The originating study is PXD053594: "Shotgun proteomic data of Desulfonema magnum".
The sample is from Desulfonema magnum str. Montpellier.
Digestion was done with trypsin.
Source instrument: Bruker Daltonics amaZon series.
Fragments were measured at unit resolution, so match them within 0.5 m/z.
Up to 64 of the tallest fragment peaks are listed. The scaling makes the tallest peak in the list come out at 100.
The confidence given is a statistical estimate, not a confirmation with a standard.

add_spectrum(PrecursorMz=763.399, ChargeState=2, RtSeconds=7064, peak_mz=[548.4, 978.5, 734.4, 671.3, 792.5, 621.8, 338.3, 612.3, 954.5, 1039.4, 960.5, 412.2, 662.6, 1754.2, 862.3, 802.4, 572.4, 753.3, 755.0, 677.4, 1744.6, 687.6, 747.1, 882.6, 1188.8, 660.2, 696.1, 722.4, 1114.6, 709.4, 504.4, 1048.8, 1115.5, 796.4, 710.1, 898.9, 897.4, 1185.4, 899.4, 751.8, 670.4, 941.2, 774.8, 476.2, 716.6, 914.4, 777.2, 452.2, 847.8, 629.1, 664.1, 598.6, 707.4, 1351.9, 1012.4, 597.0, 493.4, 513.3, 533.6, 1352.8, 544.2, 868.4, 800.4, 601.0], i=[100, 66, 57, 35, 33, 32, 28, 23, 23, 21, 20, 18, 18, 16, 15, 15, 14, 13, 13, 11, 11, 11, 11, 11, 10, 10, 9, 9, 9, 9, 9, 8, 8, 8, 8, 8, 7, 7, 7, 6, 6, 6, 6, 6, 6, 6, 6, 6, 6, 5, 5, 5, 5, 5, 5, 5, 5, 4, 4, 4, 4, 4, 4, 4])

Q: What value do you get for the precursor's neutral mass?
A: The calculation (m/z − 1.00728) × 2 returns 1524.783 Da.

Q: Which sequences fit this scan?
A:
#1 LAVQC(+57.02)GYWPLYR (0.99)

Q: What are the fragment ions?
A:
  338.3 y2 +YR
  548.4 y4 +PL
  734.4 y5 +W
  897.4 y6 +Y
  954.5 y7 +G
  1114.6 y8 +C(+57.02)
  621.8 y9^2 +Q
  671.3 y10^2 +V
  412.2 b4
  572.4 b5 +C(+57.02)
  792.5 b7 +GY
  978.5 b8 +W
  1351.9 b11 +PLY
  612.3 b6-NH3
  960.5 b8-H2O
  544.2 a5
  1352.8 b11 isotope

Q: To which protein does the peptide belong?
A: Pyruvate:ferredoxin oxidoreductase (por1, A0A975BMI6), residues 1088 to 1099; number of other genes with the same peptide: 1.

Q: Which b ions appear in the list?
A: b4, b5, b7, b8 and b11.